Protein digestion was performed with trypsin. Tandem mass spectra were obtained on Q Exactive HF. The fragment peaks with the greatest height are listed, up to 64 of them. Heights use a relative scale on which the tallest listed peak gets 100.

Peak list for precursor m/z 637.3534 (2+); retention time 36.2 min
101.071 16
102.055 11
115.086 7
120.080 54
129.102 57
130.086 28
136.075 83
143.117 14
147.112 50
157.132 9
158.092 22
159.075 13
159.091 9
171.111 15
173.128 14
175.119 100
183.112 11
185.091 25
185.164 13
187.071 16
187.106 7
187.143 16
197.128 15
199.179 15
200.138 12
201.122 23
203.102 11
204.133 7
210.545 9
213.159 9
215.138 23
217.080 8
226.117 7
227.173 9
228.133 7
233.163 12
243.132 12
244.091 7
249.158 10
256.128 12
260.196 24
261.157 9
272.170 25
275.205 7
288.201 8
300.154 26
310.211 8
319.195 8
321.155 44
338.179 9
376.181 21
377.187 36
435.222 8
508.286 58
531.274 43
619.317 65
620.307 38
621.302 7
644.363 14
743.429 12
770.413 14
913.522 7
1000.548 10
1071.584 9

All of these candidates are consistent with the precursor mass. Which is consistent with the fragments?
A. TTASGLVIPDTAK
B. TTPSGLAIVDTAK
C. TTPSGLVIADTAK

Option A.

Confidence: secure
Fragment annotation:
129.102 y1-H2O+
130.086 y1-NH3+
147.112 y1+
185.091 b2-H2O+
200.138 y2-H2O+
201.122 y2-NH3+
203.102 b2+
256.128 b3-H2O+
319.195 y3+
531.274 b6+
644.363 y6+
743.429 b8+
913.522 y9+
1000.548 y10+
1071.584 y11+